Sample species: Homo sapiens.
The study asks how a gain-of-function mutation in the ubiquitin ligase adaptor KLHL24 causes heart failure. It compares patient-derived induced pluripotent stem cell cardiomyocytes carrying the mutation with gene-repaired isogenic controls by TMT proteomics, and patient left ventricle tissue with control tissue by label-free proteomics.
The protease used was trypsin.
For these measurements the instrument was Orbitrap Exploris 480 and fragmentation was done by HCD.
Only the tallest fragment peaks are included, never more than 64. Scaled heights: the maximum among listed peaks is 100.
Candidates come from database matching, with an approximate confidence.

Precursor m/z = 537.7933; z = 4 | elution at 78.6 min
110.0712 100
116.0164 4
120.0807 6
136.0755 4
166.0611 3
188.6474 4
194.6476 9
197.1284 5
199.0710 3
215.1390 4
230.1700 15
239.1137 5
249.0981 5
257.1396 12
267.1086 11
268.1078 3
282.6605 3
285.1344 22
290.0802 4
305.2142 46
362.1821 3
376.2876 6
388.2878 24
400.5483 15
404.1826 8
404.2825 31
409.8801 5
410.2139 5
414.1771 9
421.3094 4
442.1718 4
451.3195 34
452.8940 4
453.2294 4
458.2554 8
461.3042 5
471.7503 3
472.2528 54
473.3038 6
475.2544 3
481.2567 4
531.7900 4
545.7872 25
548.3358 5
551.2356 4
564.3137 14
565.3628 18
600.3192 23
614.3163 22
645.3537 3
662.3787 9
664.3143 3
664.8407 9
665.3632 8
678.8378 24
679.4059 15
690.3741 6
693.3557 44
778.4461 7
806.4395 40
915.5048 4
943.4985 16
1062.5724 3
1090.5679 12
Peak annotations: 451.3195 is y1; 565.3628 is y2; 679.4059 is y3; 404.2825 is b1; 564.3137 is b2; 693.3557 is b3; 806.4395 is b4; 943.4985 is b5; 472.2528 is b5^2+; 1090.5679 is b6; 545.7872 is b6^2+; 614.3163 is b7^2+; 409.8801 is b7^3+; 678.8378 is b8^2+; 452.8940 is b8^3+; 548.3358 is y2-NH3; 662.3787 is y3-NH3; 376.2876 is a1; 665.3632 is a3; 778.4461 is a4; 915.5048 is a5; 1062.5724 is a6; 239.1137 is internal HE-CO; 249.0981 is internal HE-H2O; 257.1396 is internal HF-CO; 267.1086 is internal HE; 285.1344 is internal HF; 290.0802 is internal C(+57.02)E; 414.1771 is internal FHE; 551.2356 is internal HFHE; 110.0712 is immonium H; 120.0807 is immonium F; 305.2142 is cleaved tag; 410.2139 is b7^3+ isotope; 453.2294 is b8^3+ isotope
Best hit: (+304.21)-VC(+57.02)EIHFHEINNK(+304.21) (prob. 99%)
PTMs: a TMTpro tag on the N-terminus, carbamidomethylation on C2 and a TMTpro tag on K12
Molecular formula: C83[13C]14H152N22[15N]4O26S
Calculated monoisotopic mass: 2147.1443 Da
Precursor mass error: -0.1 ppm
Backbone bonds with an ion: 11 of 11
Precursor neutral mass: 2147.144 Da